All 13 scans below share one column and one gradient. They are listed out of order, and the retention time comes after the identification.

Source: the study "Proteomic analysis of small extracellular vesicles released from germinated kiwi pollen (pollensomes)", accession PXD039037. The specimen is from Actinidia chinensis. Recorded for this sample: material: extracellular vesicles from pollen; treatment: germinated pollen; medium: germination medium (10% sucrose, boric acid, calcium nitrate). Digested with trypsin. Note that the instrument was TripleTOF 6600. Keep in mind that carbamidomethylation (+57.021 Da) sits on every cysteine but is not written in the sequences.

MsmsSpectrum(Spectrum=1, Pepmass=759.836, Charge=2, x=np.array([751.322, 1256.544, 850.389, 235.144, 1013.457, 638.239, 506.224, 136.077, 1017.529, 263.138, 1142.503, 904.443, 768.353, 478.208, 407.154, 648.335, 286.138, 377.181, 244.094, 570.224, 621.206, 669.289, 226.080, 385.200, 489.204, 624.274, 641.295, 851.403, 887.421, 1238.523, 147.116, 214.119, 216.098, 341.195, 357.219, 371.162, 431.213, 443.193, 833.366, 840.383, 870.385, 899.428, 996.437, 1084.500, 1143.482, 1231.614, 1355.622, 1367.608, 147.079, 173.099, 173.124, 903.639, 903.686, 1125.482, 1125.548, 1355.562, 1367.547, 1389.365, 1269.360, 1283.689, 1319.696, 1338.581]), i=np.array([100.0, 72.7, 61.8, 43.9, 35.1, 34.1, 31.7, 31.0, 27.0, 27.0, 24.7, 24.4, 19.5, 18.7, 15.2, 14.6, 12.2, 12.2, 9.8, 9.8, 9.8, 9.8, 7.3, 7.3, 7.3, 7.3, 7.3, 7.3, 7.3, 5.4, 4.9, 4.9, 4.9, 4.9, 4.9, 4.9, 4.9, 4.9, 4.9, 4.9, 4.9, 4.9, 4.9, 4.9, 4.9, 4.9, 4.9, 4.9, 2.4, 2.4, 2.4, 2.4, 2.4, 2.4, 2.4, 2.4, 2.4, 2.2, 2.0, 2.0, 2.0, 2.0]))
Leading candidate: YVNEYVICNGCK - firm, 99%
Fragment ions:
Imm-Y	136.077
y1	147.116
int(VN)	214.119
int(NE-CO)	216.098
int(NE-H2O)	226.080
a2	235.144
int(NE)	244.094
b2	263.138
b3	377.181
int(NEY)	407.154
y4	478.208
b4-NH3	489.204
b4	506.224
y5-NH3	621.206
y5	638.239
a5	641.295
b5	669.289
y6	751.322
b6	768.353
y7-NH3	833.366
y7	850.389
y8-NH3	996.437
y8	1013.457
y9-NH3	1125.482
y9	1142.503
y10-H2O	1238.523
y10	1256.544
y11-NH3	1338.581
b11-NH3	1355.562
y11	1355.622
RT (min): 25.1

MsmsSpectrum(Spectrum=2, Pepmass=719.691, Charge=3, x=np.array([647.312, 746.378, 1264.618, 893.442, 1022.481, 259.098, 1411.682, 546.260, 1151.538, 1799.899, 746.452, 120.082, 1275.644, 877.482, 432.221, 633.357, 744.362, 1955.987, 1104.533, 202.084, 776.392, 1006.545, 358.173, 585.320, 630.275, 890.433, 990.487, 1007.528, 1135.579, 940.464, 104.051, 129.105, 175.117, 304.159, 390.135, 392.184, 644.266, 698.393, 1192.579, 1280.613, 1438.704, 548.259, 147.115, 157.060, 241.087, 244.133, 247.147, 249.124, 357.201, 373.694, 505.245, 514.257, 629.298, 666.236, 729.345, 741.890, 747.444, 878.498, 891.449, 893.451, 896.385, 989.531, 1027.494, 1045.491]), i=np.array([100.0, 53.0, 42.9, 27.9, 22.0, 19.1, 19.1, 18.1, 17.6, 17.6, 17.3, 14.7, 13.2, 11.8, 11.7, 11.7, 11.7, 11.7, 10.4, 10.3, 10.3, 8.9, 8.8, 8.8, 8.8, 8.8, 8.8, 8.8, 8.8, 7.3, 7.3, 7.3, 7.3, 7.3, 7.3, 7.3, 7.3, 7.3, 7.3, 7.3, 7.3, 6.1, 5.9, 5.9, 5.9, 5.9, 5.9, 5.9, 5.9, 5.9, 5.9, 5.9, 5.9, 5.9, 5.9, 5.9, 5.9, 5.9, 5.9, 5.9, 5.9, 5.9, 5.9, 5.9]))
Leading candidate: IKDYLLMEEEFVTNQER - firm, 99%
Fragment ions:
Imm-M	104.051
Imm-F	120.082
y1	175.117
int(FV)	247.147
y2	304.159
y6^2	373.694
int(MEE)	390.135
int(DYL)	392.184
y3	432.221
y4	546.260
y5-H2O	629.298
y5-NH3	630.275
b5	633.357
y5	647.312
y6-NH3	729.345
y6	746.378
b6	746.452
b7	877.482
y7	893.451
b8	1006.545
y8	1022.481
b9	1135.579
y9	1151.538
b10	1264.618
b11	1411.682
RT (min): 37.1

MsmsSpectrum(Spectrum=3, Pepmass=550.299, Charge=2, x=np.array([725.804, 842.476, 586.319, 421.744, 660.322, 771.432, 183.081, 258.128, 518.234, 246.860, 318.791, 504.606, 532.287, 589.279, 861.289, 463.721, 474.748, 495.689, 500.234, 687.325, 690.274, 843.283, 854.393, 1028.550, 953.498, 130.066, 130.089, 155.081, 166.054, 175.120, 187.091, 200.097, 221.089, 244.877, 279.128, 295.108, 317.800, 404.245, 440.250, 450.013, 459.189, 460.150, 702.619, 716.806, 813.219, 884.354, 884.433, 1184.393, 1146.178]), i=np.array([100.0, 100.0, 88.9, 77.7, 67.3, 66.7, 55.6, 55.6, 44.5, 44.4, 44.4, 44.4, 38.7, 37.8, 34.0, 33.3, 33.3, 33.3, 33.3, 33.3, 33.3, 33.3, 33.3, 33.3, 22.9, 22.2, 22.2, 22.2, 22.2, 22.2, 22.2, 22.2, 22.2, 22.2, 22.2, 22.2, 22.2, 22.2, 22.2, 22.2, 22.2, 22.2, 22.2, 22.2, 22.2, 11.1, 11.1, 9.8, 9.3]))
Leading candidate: AWAGKPENVK - firm, 99%
Fragment ions:
b2	258.128
y8^2	421.744
y5	586.319
y7	771.432
y8	842.476
b9	953.498
y9	1028.550
RT (min): 16.7

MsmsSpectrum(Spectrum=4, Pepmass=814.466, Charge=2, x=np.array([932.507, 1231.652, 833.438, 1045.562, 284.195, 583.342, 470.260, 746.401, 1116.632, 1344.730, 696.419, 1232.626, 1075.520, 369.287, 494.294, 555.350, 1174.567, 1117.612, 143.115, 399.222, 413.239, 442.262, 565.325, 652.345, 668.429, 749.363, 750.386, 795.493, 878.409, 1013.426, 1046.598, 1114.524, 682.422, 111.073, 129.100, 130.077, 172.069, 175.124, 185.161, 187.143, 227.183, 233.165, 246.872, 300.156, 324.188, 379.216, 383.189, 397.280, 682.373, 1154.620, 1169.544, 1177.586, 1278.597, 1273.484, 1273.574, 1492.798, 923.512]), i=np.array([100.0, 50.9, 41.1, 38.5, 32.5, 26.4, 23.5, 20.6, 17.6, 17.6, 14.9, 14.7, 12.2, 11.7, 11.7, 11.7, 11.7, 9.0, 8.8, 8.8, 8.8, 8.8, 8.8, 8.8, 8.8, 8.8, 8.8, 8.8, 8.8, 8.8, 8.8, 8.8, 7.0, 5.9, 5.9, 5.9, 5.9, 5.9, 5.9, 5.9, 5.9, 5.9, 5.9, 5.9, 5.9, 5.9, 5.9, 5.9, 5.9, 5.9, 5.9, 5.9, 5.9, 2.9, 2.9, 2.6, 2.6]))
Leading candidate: LGLIDAIVSSEELLR - firm, 99%
Fragment ions:
b3	284.195
int(IDA)	300.156
a4	369.287
b4	397.280
int(GLID)	399.222
int(LIDA)	413.239
b5-H2O	494.294
a6	555.350
b6	583.342
y6	746.401
b8	795.493
y7	833.438
y8	932.507
y11	1231.652
y12	1344.730
RT (min): 45.6

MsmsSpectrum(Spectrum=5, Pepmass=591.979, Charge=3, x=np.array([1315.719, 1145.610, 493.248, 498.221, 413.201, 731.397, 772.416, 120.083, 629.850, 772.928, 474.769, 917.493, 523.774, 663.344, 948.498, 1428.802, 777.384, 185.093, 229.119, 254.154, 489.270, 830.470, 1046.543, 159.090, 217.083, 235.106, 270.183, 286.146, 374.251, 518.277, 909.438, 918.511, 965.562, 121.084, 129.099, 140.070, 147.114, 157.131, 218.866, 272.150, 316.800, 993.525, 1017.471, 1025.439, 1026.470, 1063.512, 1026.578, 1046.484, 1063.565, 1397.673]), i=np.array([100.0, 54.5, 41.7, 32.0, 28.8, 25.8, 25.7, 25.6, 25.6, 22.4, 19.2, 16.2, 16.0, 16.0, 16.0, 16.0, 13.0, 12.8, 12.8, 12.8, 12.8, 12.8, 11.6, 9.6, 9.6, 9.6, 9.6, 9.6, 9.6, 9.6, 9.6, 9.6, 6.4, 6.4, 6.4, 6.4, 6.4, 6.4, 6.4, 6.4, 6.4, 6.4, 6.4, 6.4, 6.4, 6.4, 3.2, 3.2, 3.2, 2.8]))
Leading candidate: ETDLGLVESVLEDAKR - firm, 99%
Fragment ions:
int(DL)	229.119
y3	374.251
y4	489.270
b5-H2O	498.221
y9^2	523.774
y11^2	629.850
y6	731.397
y14^2	772.416
y7	830.470
y8	917.493
y9	1046.543
y10	1145.610
y12	1315.719
y13	1428.802
RT (min): 41.0

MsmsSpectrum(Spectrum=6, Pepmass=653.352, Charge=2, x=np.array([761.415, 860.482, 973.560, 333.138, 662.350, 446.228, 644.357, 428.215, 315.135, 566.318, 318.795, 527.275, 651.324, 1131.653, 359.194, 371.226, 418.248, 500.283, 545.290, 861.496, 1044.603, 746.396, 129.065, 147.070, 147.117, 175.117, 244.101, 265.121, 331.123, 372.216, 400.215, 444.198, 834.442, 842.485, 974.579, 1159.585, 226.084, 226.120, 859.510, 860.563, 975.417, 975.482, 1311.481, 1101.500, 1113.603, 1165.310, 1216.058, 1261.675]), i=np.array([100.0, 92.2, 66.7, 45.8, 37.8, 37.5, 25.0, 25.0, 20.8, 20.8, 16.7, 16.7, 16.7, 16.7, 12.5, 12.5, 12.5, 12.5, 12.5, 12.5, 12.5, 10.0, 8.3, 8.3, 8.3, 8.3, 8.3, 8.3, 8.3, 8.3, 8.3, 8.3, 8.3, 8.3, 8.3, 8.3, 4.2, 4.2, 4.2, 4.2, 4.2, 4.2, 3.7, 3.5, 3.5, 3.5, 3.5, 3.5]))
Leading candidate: SSSALVVTNDGKK - firm, 99%
Fragment ions:
b4-H2O	315.135
int(TND)	331.123
b4	333.138
int(SALV)	371.226
b5-H2O	428.215
b5	446.228
b6-H2O	527.275
b6	545.290
y11^2	566.318
b7	644.357
y6	662.350
y7	761.415
y8-H2O	842.485
y8	860.482
y9	973.560
y10	1044.603
y11	1131.653
b12	1159.585
RT (min): 16.8

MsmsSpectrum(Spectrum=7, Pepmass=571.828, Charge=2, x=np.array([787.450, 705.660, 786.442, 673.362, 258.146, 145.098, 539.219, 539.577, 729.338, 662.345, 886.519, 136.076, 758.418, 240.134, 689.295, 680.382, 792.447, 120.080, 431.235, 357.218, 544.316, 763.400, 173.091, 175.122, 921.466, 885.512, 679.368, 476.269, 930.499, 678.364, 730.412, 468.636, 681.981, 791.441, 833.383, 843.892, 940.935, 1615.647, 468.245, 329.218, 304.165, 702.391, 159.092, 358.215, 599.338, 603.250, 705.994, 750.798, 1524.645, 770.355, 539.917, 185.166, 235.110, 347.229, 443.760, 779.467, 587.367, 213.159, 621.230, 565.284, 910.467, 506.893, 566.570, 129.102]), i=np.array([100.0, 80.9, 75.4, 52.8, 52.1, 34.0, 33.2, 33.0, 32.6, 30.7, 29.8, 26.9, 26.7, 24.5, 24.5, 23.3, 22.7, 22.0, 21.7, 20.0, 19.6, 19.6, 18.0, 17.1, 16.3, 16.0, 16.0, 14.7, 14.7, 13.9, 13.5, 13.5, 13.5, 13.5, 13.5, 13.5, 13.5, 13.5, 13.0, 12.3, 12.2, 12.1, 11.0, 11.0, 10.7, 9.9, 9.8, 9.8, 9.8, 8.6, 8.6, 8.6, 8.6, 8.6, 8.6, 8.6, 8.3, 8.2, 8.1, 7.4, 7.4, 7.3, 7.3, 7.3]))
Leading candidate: GSLVLELQQR - firm, 99%
Fragment ions:
y1	175.122
b3-H2O	240.134
b3	258.146
a4	329.218
b4	357.218
y3	431.235
y4	544.316
b6	599.338
y5	673.362
y6	786.442
y7	885.512
Likely co-fragmented peptide: TAAYGHFGRDDADFTWETVK, 4+, precursor 572.52. Ions: b2 173.091, y3 347.229, y4 476.269, y5 662.345, y6 763.400, y7 910.467, b14 1524.645
RT (min): 30.6

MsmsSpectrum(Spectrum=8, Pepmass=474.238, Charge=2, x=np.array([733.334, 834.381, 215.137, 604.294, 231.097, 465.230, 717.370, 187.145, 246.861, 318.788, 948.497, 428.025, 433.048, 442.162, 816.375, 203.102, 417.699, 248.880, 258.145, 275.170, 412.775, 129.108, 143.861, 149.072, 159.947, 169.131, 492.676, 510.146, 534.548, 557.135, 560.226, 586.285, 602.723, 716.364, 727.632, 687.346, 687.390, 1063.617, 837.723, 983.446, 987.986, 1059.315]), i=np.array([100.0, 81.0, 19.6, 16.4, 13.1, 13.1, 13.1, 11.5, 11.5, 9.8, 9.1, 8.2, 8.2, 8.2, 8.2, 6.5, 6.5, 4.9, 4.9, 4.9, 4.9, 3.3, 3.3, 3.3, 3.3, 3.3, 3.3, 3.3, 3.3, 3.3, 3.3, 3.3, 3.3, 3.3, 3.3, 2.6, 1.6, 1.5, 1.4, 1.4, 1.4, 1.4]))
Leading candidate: ITEEAEQK - good, 95%
Fragment ions:
a2	187.145
int(TE-CO)	203.102
b2	215.137
int(TE)	231.097
y2-NH3	258.145
y2	275.170
y7^2	417.699
prec-H2O^2	465.230
y5-H2O	586.285
y5	604.294
y6	733.334
y7-H2O	816.375
y7	834.381
RT (min): 11.4

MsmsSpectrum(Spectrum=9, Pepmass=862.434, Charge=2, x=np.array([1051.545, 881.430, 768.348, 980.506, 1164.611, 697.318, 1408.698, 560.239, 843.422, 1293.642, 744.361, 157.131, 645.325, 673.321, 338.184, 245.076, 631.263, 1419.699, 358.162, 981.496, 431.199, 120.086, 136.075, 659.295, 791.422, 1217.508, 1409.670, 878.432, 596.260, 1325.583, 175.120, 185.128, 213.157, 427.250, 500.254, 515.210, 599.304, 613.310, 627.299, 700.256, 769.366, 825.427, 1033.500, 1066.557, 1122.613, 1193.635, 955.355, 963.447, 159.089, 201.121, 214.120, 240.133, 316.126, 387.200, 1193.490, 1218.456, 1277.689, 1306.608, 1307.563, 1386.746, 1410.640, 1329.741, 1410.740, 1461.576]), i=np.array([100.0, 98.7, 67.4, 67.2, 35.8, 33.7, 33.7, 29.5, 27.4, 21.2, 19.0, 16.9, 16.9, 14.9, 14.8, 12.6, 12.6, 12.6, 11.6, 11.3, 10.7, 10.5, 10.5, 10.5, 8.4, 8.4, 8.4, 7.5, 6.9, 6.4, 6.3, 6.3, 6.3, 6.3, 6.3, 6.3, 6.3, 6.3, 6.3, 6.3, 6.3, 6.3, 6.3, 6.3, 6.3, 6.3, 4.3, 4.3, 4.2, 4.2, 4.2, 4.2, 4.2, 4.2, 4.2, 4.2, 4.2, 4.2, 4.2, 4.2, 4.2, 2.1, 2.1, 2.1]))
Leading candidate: ALMDEIAVIATEEYR - firm, 99%
Fragment ions:
Imm-Y	136.075
a2	157.131
y1	175.120
b2	185.128
int(DE)	245.076
y2	338.184
int(DEI)	358.162
b4	431.199
b5	560.239
y4	596.260
a6	645.325
b6	673.321
y5	697.318
b7	744.361
y6	768.348
b8-H2O	825.427
b8	843.422
y7	881.430
y8	980.506
y9	1051.545
y10	1164.611
y12	1408.698
RT (min): 42.9

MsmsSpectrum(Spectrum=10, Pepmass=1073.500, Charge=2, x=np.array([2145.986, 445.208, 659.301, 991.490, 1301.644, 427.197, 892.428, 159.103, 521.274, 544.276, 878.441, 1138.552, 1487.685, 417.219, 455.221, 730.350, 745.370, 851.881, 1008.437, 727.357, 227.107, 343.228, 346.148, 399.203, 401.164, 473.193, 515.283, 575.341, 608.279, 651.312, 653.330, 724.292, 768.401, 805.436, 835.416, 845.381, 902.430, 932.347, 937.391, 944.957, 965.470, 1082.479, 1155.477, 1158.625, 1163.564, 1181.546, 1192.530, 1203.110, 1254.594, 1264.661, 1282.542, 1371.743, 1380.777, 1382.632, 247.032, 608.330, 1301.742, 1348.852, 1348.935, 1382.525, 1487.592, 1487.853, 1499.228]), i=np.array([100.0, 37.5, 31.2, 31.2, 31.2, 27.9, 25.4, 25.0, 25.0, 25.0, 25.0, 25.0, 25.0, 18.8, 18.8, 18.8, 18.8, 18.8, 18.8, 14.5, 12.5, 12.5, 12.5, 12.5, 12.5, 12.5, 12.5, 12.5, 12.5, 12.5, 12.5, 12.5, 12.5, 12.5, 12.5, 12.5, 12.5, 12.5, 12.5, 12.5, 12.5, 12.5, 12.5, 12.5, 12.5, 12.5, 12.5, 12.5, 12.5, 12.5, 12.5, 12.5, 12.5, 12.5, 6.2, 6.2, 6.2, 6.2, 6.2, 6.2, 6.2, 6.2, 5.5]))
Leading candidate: (-17.03)-QFSVVDADYFVFHSPYNK - firm, 99%
Fragment ions:
int(VDAD)	401.164
b4-H2O	427.197
b4	445.208
y4	521.274
b5	544.276
y10^2	651.312
b6	659.301
y6-H2O	727.357
b7	730.350
y6	745.370
b8	845.381
y7	892.428
y8	991.490
b9	1008.437
y9	1138.552
b10	1155.477
y10	1301.644
y12	1487.685
prec	2145.986
RT (min): 43.3

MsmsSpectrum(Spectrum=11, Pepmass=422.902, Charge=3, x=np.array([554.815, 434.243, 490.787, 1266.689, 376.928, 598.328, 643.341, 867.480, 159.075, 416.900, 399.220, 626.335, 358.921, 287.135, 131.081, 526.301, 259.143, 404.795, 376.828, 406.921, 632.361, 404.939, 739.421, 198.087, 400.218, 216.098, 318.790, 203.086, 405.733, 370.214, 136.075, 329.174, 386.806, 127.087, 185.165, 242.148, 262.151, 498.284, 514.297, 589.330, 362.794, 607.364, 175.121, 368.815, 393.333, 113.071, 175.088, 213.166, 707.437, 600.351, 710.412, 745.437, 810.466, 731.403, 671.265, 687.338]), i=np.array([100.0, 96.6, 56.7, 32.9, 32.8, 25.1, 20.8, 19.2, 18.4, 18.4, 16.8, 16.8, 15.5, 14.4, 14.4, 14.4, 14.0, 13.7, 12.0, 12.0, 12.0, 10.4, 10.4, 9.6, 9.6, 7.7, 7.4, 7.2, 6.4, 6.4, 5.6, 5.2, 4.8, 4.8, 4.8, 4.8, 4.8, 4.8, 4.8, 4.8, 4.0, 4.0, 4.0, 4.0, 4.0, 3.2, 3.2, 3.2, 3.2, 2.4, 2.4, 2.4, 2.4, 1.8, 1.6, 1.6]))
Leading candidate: ASGAIGALQVHSR - firm, 99%
Fragment ions:
a2	131.081
b2	159.075
y1	175.121
b3-H2O	198.087
b3	216.098
int(LQ)	242.148
y2	262.151
b4	287.135
y6^2	370.214
y12^3	399.220
b5	400.218
y7^2	405.733
prec-H2O^3	416.900
y8^2	434.243
y9^2	490.787
y10^2	526.301
y11^2	554.815
y12-H2O^2	589.330
y12^2	598.328
y5	626.335
y6	739.421
y7	810.466
y8	867.480
prec	1266.689
RT (min): 22.1

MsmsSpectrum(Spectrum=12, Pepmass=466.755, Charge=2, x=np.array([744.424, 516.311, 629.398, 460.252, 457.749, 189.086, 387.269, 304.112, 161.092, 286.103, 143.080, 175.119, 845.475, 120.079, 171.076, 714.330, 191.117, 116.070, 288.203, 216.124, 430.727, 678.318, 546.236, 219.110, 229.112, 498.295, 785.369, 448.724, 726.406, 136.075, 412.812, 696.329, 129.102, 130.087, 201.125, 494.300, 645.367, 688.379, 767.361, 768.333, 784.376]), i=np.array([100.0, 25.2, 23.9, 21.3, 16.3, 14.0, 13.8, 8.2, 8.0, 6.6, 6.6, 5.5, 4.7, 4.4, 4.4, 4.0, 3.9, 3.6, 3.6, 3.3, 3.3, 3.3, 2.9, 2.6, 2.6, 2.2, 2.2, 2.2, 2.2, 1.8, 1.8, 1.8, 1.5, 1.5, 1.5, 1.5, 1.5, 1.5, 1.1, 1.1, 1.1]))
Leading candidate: STDLEVLR - firm, 99%
Fragment ions:
a2	161.092
b2-H2O	171.076
y1	175.119
b2	189.086
b3-H2O	286.103
y2	288.203
b3	304.112
y3	387.269
prec-H2O^2	457.749
y4-H2O	498.295
y4	516.311
b5	546.236
y5	629.398
y6-H2O	726.406
y6	744.424
y7	845.475
RT (min): 26.3

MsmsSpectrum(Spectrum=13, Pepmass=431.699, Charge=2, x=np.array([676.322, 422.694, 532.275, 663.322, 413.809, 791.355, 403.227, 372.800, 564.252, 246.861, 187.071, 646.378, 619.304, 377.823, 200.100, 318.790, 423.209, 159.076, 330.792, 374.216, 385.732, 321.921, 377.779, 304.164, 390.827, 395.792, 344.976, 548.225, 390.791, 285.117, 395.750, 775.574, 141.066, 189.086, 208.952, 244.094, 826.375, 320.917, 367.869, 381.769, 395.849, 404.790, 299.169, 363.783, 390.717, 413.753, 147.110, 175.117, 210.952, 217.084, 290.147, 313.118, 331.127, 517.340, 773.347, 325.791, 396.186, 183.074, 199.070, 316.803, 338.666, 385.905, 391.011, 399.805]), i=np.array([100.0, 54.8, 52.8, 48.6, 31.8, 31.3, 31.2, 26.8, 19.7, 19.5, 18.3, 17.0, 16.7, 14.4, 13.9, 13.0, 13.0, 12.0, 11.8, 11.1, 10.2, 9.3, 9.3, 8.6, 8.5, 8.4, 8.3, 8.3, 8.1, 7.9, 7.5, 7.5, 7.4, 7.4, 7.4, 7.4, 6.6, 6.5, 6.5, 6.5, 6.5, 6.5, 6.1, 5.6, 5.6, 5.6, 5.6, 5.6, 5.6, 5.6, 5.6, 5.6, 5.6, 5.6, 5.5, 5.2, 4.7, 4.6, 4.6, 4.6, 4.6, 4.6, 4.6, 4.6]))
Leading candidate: ADGSEVER - firm, 99%
Fragment ions:
a2	159.076
y1	175.117
b2	187.071
int(SE-CO)	189.086
int(SE-H2O)	199.070
int(SE)	217.084
b3	244.094
y2	304.164
b4-H2O	313.118
b4	331.127
y6^2	338.666
y7^2	396.186
y3	403.227
prec-H2O^2	422.694
y4	532.275
y5	619.304
y6	676.322
y7-H2O	773.347
y7	791.355
RT (min): 10.6